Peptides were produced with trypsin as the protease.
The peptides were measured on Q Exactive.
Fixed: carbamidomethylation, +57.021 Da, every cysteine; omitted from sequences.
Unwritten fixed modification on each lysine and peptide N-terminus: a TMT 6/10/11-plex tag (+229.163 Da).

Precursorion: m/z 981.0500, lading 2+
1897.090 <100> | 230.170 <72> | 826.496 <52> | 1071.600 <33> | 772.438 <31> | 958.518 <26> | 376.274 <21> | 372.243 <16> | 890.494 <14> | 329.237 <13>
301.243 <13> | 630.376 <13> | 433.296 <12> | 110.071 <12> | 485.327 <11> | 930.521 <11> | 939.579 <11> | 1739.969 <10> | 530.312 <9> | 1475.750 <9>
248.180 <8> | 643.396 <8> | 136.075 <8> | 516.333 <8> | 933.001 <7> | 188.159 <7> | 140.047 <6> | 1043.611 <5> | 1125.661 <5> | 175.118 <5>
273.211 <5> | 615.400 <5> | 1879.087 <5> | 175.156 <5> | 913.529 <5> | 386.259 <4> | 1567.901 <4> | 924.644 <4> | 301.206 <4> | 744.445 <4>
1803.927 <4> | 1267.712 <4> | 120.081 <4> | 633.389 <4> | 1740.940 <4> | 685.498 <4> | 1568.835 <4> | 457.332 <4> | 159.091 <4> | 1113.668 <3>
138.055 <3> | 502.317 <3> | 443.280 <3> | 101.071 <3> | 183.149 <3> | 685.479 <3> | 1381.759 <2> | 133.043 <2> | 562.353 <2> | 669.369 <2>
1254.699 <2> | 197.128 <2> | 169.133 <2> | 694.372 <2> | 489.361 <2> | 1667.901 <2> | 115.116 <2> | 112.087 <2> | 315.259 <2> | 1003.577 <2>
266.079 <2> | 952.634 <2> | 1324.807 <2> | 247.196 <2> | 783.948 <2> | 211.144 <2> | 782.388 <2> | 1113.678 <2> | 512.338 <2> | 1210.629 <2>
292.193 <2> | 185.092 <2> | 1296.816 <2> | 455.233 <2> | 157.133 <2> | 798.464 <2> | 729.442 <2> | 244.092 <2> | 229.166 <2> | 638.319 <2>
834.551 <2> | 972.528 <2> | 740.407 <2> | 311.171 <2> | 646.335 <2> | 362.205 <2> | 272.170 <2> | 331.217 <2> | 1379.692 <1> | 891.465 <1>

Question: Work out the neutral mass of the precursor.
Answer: Subtract 1.00728 from the m/z and multiply the result by 2: 1960.085 Da.

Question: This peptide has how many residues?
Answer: Number of residues: 14.

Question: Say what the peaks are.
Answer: 230.170 is tag ion, 826.496 is y6-CH4SO, 1071.600 is b8, 772.438 is b6, 958.518 is b7, 376.274 is y1, 890.494 is y6, 329.237 is b1, 301.243 is a1, 630.376 is y4-CH4SO, 433.296 is y2, 930.521 is a7, 939.579 is y7-CH4SO, 530.312 is b4, 643.396 is b5, 516.333 is y3-CH4SO, 1043.611 is a8, 1125.661 is y8-CH4SO, 615.400 is a5, 386.259 is b2, 744.445 is a6, 1267.712 is b10, 159.091 is immonium W, 502.317 is a4, 443.280 is b3, 1381.759 is b11, 1254.699 is y9-CH4SO, 694.372 is y4, 1003.577 is y7, 729.442 is y5-CH4SO, 972.528 is precursor-NH3++, 311.171 is internal-PVN

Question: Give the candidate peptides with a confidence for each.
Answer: VGGSLEWLPVNM(ox)GK [99%]

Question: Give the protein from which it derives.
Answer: Fibrinogen C-terminal domain-containing protein (NEMVEDRAFT_v1g248548, A7T1U4), residues 479 to 492.

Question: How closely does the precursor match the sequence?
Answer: Calculated m/z: 981.0502; error: -0.2 ppm.

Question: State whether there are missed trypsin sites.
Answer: None were missed.